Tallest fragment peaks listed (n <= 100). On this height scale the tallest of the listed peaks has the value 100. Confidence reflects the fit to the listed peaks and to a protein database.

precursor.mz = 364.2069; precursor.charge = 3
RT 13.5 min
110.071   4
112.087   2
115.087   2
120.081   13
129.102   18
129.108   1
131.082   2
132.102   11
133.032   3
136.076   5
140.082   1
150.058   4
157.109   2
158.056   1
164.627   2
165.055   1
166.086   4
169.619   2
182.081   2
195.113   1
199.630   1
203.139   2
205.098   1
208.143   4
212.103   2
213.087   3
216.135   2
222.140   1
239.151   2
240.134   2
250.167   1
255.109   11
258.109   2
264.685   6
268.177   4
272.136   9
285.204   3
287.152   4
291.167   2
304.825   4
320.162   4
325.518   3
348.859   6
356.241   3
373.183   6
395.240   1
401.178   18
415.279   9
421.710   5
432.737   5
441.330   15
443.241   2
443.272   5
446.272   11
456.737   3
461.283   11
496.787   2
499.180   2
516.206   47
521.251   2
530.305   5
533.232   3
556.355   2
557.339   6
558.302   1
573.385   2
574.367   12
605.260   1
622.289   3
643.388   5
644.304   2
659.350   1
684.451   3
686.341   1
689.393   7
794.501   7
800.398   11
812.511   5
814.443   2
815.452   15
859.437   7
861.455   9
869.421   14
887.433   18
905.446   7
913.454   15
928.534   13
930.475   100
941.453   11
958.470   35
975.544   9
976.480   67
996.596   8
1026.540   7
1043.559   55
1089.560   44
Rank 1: RKALSKQEM - 90%
PTMs: none | Error: +2.2 ppm | Matched intensity: 5% | Bond coverage: 7 of 8 | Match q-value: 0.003
Assignments: b7-18 (794.501); b7 (812.511); y1 (150.058); b2-17 (268.177); y5 (622.289); b3 (356.241); b2 (285.204); b6 (684.451); b3-18^2+ (169.619); imm. R-17 (112.087); b5 (556.355); y5-17 (605.260)
Likely co-fragmented peptide: DREDKRSAL, 3+, precursor 363.86. Ions: y1 (132.102); y2 (203.139); b2 (272.136); b3 (401.178); y4 (446.272); b4 (516.206); y5 (574.367); b5 (644.304); y6 (689.393); b6 (800.398); b7 (887.433); b8 (958.470)

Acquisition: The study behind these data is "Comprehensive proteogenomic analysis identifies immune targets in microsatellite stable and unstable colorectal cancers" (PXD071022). Species: Homo sapiens. Recorded for this sample: material: primary tumor tissue (colon); clinical group: colorectal adenocarcinoma; extract: HLA class I peptides (W6/32 immunoprecipitation). Data were acquired on peptides that had not been treated with a protease. Data were collected on Orbitrap Ascend.